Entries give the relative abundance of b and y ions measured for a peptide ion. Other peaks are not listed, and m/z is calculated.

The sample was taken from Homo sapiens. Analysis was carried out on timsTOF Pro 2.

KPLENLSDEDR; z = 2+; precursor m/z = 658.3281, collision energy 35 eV
290.146 = 0.62 "y(2)"
419.188 = 0.36 "y(3)"
582.325 = 0.98 "b(5)"
621.247 = 0.63 "y(5)"
734.332 = 0.52 "y(6)"
848.374 = 1.00 "y(7)"
897.468 = 0.79 "b(8)"
977.417 = 0.69 "y(8)"
1090.501 = 0.68 "y(9)"
1141.537 = 0.46 "b(10)"
1187.554 = 0.09 "y(10)"

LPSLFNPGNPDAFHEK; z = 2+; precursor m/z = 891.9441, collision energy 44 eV
558.329 = 1.00 "b(5)"
560.283 = 0.53 "y(4)"
843.400 = 0.65 "y(7)"
1111.517 = 0.66 "y(10)"
1572.744 = 0.45 "y(14)"

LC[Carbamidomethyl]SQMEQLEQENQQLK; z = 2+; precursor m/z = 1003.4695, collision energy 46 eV
274.122 = 0.50 "b(2)"
361.154 = 0.29 "b(3)"
388.255 = 0.31 "y(3)"
489.213 = 0.41 "b(4)"
516.314 = 0.78 "y(4)"
620.253 = 0.72 "b(5)"
630.357 = 0.92 "y(5)"
749.296 = 0.50 "b(6)"
759.400 = 1.00 "y(6)"
877.354 = 0.97 "b(7)"
887.458 = 0.83 "y(7)"
990.438 = 0.28 "b(8)"
1016.501 = 0.52 "y(8)"
1119.481 = 0.25 "b(9)"
1129.585 = 0.38 "y(9)"
1247.539 = 0.38 "b(10)"
1257.643 = 0.25 "y(10)"
1376.582 = 0.42 "b(11)"
1386.686 = 0.28 "y(11)"
1517.726 = 0.10 "y(12)"
1645.785 = 0.14 "y(13)"

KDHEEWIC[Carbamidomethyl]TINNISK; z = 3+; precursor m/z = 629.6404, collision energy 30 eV
381.188 = 0.38 "b(3)"
413.180 = 0.31 "b(6)²⁺"
469.722 = 0.48 "b(7)²⁺"
549.737 = 0.33 "b(8)²⁺"
575.315 = 0.47 "y(5)"
600.261 = 0.56 "b(9)²⁺"
639.273 = 0.22 "b(5)"
688.399 = 0.49 "y(6)"
789.446 = 1.00 "y(7)"
825.353 = 0.47 "b(6)"
938.437 = 0.06 "b(7)"
949.477 = 0.13 "y(8)"
1248.641 = 0.21 "y(10)"

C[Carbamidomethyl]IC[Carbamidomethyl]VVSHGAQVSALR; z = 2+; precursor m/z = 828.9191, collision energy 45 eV
533.221 = 0.16 "b(4)"
545.341 = 0.85 "y(5)"
719.321 = 0.19 "b(6)"
744.436 = 0.96 "y(7)"
801.458 = 0.71 "y(8)"
938.517 = 0.33 "y(9)"
1025.549 = 1.00 "y(10)"
1223.686 = 0.55 "y(12)"

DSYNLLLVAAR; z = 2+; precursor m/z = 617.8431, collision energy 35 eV
246.156 = 0.56 "y(2)"
317.193 = 0.59 "y(3)"
366.130 = 0.41 "b(3)"
416.262 = 0.88 "y(4)"
480.173 = 1.00 "b(4)"
529.346 = 0.75 "y(5)"
593.257 = 0.73 "b(5)"
642.430 = 0.82 "y(6)"
755.514 = 0.41 "y(7)"
869.557 = 0.23 "y(8)"
1032.620 = 0.31 "y(9)"